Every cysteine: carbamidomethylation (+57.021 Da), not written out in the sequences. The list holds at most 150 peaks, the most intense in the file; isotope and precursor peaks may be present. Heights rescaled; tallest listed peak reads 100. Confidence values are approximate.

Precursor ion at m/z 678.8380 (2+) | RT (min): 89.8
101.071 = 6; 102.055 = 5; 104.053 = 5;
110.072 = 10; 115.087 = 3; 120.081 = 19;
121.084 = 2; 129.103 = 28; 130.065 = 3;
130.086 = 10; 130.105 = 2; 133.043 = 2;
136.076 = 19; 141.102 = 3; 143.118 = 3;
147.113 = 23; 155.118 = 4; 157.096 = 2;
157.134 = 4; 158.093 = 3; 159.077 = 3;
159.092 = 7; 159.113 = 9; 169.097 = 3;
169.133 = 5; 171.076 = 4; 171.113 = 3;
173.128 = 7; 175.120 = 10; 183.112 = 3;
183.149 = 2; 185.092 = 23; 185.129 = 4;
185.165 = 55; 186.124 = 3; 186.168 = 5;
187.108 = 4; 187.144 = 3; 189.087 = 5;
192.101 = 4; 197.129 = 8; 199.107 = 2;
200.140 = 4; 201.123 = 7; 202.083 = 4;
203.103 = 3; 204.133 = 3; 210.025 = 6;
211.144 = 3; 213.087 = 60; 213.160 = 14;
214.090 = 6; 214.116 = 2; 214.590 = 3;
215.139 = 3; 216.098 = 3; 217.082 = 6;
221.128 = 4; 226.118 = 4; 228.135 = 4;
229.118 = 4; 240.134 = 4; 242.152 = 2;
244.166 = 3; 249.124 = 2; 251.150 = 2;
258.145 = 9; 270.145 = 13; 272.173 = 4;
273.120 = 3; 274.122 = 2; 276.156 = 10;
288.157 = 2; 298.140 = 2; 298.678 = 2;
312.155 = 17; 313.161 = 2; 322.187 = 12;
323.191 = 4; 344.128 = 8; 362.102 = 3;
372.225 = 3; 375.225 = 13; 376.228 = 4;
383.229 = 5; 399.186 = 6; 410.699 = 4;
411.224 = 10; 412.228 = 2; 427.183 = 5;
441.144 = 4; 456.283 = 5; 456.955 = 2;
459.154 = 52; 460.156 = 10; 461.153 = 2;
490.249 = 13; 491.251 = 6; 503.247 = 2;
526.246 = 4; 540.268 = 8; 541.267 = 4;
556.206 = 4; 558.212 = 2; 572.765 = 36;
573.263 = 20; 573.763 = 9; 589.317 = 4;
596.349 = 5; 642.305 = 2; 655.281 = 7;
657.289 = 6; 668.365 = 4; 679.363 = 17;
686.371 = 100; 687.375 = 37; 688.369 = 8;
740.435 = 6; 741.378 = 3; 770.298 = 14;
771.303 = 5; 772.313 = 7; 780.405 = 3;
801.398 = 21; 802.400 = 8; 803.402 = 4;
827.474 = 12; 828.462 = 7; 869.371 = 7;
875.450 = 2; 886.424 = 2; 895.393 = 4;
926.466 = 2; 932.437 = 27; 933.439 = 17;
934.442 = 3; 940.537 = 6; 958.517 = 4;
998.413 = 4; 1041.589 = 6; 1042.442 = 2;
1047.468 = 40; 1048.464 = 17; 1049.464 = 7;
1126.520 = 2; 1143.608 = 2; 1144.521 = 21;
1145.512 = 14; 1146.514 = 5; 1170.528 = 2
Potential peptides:
* LVPDMDPAE(me)VEK, probability 85%
Molecular formula: C59H97N13O21S; Error: -2.1 ppm; Cleavages seen: 9 of 11; Precursor neutral mass: 1355.661 Da; Order not shown by the fragments: L1-V2, A8-E9
Annotation: [(686.371, "y6"), (185.165, "a2"), (459.154, "int(PDMD)"), (1047.468, "y9"), (687.375, "y6 iso1"), (572.765, "y10(2+)"), (129.103, "y1-18"), (932.437, "y8"), (147.113, "y1"), (1144.521, "y10"), (801.398, "y7"), (573.263, "y10(2+) iso1"), (933.439, "y8 iso1"), (312.155, "int(VPD)"), (1048.464, "y9 iso1"), (213.160, "b2"), (375.225, "y3"), (276.156, "y2"), (130.086, "y1-17"), (460.156, "int(PDMD) iso1"), (411.224, "int(PAE(me)V)"), (258.145, "y2-18"), (573.763, "y10(2+) iso2"), (540.268, "int(PAE(me)VE)"), (802.400, "y7 iso1"), (344.128, "int(PDM)"), (1049.464, "y9 iso2"), (186.168, "a2 iso1"), (102.055, "imm E"), (104.053, "imm M"), (427.183, "int(DPAE(me))"), (668.365, "y6-18"), (376.228, "y3 iso1"), (541.267, "int(PAE(me)VE) iso1"), (589.317, "y5"), (556.206, "int(PDMDP)"), (803.402, "y7 iso2"), (934.442, "y8 iso2"), (362.102, "int(DMD)"), (412.228, "int(PAE(me)V) iso1"), (1126.520, "y10-18"), (313.161, "int(VPD) iso1"), (130.105, "y1-18 iso1")]

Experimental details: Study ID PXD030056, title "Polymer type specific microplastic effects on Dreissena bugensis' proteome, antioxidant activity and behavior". The sample comes from Dreissena rostriformis bugensis. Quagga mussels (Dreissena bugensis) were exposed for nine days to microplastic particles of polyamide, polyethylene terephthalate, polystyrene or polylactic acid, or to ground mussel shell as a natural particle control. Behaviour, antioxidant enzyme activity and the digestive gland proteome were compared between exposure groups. Sample details: material: digestive gland. Protease for the digest: trypsin. Instrument = Q Exactive HF-X.